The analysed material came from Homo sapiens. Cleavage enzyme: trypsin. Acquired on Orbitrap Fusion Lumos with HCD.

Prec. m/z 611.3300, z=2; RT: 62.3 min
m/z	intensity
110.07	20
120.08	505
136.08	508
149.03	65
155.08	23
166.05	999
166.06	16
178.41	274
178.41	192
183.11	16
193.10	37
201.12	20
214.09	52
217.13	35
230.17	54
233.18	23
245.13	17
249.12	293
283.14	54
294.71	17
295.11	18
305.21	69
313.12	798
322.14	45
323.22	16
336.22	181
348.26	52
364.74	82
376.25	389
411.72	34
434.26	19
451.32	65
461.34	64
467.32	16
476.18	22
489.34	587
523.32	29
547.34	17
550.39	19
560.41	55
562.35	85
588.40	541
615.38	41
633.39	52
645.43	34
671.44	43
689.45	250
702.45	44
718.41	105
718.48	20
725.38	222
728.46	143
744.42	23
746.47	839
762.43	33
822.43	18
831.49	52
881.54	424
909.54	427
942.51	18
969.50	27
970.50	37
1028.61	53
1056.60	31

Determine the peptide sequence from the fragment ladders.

The uncharged mass of the precursor at m/z 611.3300 (2+) is 1220.645 Da.

With water plus a proton (19.018) as the starting point, the y ladder from the C-terminus reads:
y1 166.05: +147.03 = M(+15.99)
y2 313.12: +147.07 = F
y3 476.18: +163.06 = Y
What remains between the final y ion and the whole peptide (MH+)? 745.47 = an unread stretch

b-ion series, N-terminus onward, starting at 1.007 (a proton):
b1 376.25: +375.24 = A with the terminal +304.21
b2 489.34: +113.09 = L/I
b3 588.40: +99.06 = V
b4 689.45: +101.05 = T
b5 746.47: +57.02 = G
b6 909.54: +163.07 = Y
b7 1056.60: +147.06 = F
Gap from the last b ion to MH+ - H2O: 147.04 = M(+15.99)

This spectrum was matched to [+304.2071]-ALVTGYFM[+15.9949], which has a computed mass of 1220.644 Da. Telling L from I takes more than these masses.

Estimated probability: 99%
Fragment ions: imm(F) 120.08, imm(Y) 136.08, y1+ 166.05, internal-VT-H2O 183.11, internal-VT 201.12, y2-CH4SO+ 249.12, y2-H2O+ 295.11, cleaved tag 305.21, y2+ 313.12, internal-TGY 322.14, a1+ 348.26, b1+ 376.25, a2+ 461.34, y3+ 476.18, b2+ 489.34, a3+ 560.41, b3+ 588.40, b4-H2O+ 671.44, b4+ 689.45, a5+ 718.48, b5-H2O+ 728.46, b5+ 746.47, a6+ 881.54, b6+ 909.54, a7+ 1028.61, b7+ 1056.60